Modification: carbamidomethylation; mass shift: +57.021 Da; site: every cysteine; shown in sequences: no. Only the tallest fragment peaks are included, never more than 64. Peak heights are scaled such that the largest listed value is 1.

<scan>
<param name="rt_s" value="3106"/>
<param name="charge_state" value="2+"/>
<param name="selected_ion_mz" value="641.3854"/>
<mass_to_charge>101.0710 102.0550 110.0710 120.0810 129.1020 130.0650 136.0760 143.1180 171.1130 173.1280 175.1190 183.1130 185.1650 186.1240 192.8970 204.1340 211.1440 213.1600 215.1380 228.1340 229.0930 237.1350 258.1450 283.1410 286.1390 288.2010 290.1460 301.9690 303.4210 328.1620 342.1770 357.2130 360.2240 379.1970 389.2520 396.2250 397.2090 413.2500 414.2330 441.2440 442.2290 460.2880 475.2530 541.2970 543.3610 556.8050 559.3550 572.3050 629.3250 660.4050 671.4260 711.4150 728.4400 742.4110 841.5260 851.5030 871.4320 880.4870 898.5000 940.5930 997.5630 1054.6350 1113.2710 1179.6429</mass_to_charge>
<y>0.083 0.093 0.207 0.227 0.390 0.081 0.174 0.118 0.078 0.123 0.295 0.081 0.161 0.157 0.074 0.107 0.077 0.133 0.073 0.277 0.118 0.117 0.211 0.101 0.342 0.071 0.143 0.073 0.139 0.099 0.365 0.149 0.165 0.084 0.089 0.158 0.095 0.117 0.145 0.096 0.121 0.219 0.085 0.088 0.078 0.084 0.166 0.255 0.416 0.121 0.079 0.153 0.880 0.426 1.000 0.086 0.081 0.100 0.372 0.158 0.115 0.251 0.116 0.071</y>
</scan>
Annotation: [(101.0710, "Q immonium"), (175.1190, "y1+"), (228.1340, "b2+"), (328.1620, "internal-NNV"), (342.1770, "b3+"), (413.2500, "a4+"), (441.2440, "b4+"), (543.3610, "y5+"), (671.4260, "y6+"), (711.4150, "y7-NH3+"), (728.4400, "y7+"), (841.5260, "y8+"), (940.5930, "y9+"), (1054.6350, "y10+")]
First choice: INNVLGQALLAR
Confidence in the match: 0.99
Competing matches: none
Modified residues: none
Calculated monoisotopic mass: 1280.7565 Da
Precursor mass error: -0.2 ppm
Matched intensity: 34%
Species: Mycobacterium tuberculosis
Measured neutral mass: 1280.756 Da

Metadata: The study's record names Homo sapiens and Mycobacterium tuberculosis H37Rv. The sample: material: exhaled breath condensate; extract: total protein, trypsin digest. Proteolysis was carried out with trypsin. Instrument = Q Exactive HF-X.